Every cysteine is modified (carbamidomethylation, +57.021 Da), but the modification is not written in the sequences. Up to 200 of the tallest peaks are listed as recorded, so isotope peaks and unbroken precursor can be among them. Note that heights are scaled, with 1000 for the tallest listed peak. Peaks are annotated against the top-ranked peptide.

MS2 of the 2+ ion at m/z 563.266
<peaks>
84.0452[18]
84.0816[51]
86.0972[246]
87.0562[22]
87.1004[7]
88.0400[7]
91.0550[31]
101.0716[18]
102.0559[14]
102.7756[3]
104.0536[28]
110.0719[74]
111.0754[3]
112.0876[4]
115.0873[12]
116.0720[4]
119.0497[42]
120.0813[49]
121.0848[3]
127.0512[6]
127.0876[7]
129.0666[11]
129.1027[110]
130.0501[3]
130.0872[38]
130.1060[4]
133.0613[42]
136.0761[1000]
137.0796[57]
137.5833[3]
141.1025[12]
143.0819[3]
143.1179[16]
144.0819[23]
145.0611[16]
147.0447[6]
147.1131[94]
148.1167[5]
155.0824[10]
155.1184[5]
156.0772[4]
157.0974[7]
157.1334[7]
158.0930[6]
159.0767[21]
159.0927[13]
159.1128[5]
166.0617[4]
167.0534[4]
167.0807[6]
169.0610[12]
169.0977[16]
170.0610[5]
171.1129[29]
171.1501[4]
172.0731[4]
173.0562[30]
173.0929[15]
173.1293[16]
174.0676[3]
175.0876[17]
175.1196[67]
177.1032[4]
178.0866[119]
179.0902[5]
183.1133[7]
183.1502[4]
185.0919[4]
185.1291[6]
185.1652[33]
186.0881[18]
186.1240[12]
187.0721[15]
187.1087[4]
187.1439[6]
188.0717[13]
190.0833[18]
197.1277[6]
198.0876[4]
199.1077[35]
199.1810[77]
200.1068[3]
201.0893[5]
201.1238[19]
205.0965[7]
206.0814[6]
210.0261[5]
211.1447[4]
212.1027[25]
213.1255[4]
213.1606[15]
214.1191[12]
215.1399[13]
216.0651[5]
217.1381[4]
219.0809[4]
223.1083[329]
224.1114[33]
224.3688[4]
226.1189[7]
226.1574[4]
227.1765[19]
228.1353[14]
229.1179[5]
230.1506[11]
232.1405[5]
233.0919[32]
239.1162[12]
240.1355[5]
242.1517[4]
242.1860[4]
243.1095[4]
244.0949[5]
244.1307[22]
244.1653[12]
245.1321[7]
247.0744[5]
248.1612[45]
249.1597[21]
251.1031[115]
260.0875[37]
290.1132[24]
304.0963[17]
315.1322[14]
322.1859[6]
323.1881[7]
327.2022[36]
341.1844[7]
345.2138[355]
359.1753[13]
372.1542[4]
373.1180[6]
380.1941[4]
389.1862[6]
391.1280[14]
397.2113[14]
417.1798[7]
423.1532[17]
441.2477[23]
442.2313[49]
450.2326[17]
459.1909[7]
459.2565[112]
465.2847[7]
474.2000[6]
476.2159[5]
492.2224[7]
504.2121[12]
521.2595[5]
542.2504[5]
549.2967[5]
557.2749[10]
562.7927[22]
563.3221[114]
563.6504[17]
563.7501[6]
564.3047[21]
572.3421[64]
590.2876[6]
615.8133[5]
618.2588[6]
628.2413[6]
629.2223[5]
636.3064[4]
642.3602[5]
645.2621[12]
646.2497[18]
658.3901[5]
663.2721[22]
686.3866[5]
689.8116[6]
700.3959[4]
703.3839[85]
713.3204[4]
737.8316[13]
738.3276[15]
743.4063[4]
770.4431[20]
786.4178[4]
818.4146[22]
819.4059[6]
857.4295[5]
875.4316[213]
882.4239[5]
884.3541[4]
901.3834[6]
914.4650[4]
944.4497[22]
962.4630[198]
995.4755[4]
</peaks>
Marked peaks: 147.1131 = y1 +K, 248.1612 = y2 +T, 345.2138 = y3 +P, 459.2565 = y4 +N, 572.3421 = y5 +L, 703.3839 = y6 +M, 818.4146 = y7 +D, 875.4316 = y8 +G, 962.4630 = y9 +S, 251.1031 = b2 +YS, 423.1532 = b4 +GD, 129.1027 = y1-H2O, 130.0872 = y1-NH3, 230.1506 = y2-H2O, 327.2022 = y3-H2O, 441.2477 = y4-H2O, 442.2313 = y4-NH3, 944.4497 = y9-H2O, 233.0919 = b2-H2O, 290.1132 = b3-H2O, 223.1083 = a2, 127.0512 = internal SG-H2O, 145.0611 = internal SG, 171.1129 = internal PT-CO, 173.0562 = internal GD, 199.1077 = internal PT, 212.1027 = internal NP, 217.1381 = internal ML-CO, 219.0809 = internal DM-CO, 228.1353 = internal LN, 245.1321 = internal ML, 247.0744 = internal DM, 260.0875 = internal SGD, 304.0963 = internal GDM, 359.1753 = internal MLN, 391.1280 = internal SGDM, 417.1798 = internal GDML, 474.2000 = internal DMLN, 84.0816 = imm K-NH3, 86.0972 = imm L/I, 87.0562 = imm N, 88.0400 = imm D, 104.0536 = imm M, 136.0761 = imm Y, 87.1004 = imm L/I 13C, 130.1060 = y1-H2O 13C, 137.0796 = imm Y 13C, 148.1167 = y1 13C, 224.1114 = a2 13C
Proposed peptides:
#1 YSGDMLNPTK [confident]
Elemental formula: C48H76N12O17S | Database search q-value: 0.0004 | Protein match: Pyruvate carboxylase (SMACR_05967, A0A8S8ZUM7) | Residues: 679-688 | Measured neutral mass: 1124.517 Da | Specificity: one end was not made by the enzyme | Order taken from the database: none

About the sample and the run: The sample analysed here came from Sordaria macrospora. Sample conditions: material: mycelium; medium: Sordaria Westergaard's medium with 50 nM biotin and 40 mg/L arginine; time: 4 days growth; treatment: biotin boost 10 µM, 30 min; extract: biotin affinity purification (Strep-Tactin). The sample was digested using trypsin. Note that the instrument was Q Exactive HF. Charge deconvolution was applied to those fragments whose charge was readable.